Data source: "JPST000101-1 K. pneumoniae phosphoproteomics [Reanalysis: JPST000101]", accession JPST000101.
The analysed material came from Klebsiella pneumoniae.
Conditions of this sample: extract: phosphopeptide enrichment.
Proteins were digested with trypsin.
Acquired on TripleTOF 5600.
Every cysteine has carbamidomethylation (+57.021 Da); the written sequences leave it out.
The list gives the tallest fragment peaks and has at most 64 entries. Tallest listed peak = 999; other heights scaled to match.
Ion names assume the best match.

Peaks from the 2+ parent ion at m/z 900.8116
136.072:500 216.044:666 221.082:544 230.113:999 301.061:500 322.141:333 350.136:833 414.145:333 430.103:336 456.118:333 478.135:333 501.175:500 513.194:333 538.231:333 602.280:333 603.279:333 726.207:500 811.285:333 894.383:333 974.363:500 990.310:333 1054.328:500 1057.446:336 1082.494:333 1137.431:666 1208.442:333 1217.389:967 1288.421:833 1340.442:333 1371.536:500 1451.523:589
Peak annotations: y5 = 811.29, y6 = 1054.33, y7 = 1217.39, y8 = 1288.42, b3 = 350.14, b4 = 513.19, b7 = 990.31, y3-H2O = 501.18, a3 = 322.14, internal AYY[Phospho] = 478.14, imm. Y(ph) = 216.04
Candidates:
  YGEYAYY[Phospho]EYEY[Phospho]K | very low, 25%
  YGEYAY[Phospho]Y[Phospho]EYEYK | very low, 15%
  YGEYAY[Phospho]YEYEY[Phospho]K | very low, 15%
  YGEYAYY[Phospho]EY[Phospho]EYK | very low, 15%
These differ only in where the modification sits.